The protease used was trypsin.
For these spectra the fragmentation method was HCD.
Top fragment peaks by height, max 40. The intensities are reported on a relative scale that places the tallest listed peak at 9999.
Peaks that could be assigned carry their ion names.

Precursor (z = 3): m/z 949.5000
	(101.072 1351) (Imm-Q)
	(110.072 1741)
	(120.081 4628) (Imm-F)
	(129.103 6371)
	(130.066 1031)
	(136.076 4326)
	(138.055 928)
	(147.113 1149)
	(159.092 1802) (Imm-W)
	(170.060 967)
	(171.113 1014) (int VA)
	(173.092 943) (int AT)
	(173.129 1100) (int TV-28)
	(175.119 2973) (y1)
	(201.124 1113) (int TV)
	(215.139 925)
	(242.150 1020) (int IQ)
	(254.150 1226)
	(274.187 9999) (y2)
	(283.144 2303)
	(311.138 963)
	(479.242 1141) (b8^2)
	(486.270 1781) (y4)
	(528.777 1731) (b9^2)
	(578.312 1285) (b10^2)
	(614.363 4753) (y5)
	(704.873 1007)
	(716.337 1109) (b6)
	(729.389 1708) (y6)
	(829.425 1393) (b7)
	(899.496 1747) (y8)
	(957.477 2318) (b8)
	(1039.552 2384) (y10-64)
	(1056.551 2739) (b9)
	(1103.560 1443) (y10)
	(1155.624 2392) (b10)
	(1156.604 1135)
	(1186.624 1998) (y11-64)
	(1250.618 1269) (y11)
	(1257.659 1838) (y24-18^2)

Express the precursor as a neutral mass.
The m/z less the proton mass (1.00728), all multiplied by 3, is 2845.478 Da.

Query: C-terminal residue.
The residue is arginine (R).

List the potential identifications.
{"KWSANEIQVVVATVAFGM(+15.99)GIDKPDVR": "99%"}

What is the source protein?
ATP-dependent DNA helicase Q1 (RECQL, P46063), residues 359 to 384.

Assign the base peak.
m/z 274.187 is identified as y2, representing the last 2 residues (VR), charge 1+.

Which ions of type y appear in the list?
y1, y2, y4, y5, y6, y8, y10 and y11.